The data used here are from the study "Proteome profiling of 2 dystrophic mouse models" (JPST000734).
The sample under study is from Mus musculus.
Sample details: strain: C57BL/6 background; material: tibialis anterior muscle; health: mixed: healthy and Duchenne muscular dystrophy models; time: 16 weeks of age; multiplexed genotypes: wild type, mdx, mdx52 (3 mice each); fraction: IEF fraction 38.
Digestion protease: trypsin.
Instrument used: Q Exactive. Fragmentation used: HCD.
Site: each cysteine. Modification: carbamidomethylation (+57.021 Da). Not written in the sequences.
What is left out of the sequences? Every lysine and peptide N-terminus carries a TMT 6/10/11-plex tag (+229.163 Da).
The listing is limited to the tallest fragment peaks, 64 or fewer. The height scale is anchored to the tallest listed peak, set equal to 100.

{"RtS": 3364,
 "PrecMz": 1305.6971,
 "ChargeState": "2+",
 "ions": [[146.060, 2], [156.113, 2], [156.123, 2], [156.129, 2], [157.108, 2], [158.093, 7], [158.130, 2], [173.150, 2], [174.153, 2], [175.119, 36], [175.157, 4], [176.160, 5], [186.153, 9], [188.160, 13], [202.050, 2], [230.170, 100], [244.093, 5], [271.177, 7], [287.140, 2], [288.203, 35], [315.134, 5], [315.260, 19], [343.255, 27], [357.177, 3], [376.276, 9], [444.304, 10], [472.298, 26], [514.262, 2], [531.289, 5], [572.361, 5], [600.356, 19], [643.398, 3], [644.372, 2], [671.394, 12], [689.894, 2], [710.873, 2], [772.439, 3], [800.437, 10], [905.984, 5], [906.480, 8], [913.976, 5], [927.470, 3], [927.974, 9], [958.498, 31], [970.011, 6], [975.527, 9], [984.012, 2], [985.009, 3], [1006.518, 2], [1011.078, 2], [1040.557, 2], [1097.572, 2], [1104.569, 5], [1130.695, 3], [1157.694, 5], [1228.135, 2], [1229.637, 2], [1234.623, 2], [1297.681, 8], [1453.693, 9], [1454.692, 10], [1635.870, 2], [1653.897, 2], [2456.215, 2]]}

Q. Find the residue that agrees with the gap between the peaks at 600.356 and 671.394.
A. Gap 71.038: alanine (A), residue mass 71.037.

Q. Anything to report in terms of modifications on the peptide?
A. Yes: dioxidation on W11.

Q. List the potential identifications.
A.
  LEQAEKGYEEW[+31.9898]LLNEIR [strong]

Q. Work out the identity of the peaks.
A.
y1 +R: 175.119
y2 +I: 288.203
y4 +NE: 531.289
y5 +L: 644.372
y7 +W[+31.9898]L: 975.527
y8 +E: 1104.569
y11 +GYE: 1453.693
y12^2+ +K: 905.984
b1 +L: 343.255
b2 +E: 472.298
b3 +Q: 600.356
b4 +A: 671.394
b5 +E: 800.437
b6 +K: 1157.694
b10: 1635.870
b11^2+ +W[+31.9898]: 927.470
b12^2+ +L: 984.012
b13^2+ +L: 1040.557
b14^2+ +N: 1097.572
y1-18: 157.108
y1-17: 158.093
y2-17: 271.177
y4-17: 514.262
y7-17: 958.498
a1: 315.260
a2: 444.304
a3: 572.361
a4: 643.398
a5: 772.439
int NE: 244.093
int LNE: 357.177
tag ion: 230.170
y12^2+ M+1: 906.480
y11 M+1: 1454.692

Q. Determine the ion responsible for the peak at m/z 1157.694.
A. That peak, m/z 1157.694, is b6: the first 6 residues (LEQAEK), charge 1+.

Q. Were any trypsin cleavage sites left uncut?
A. Count: 1. Location: after K6.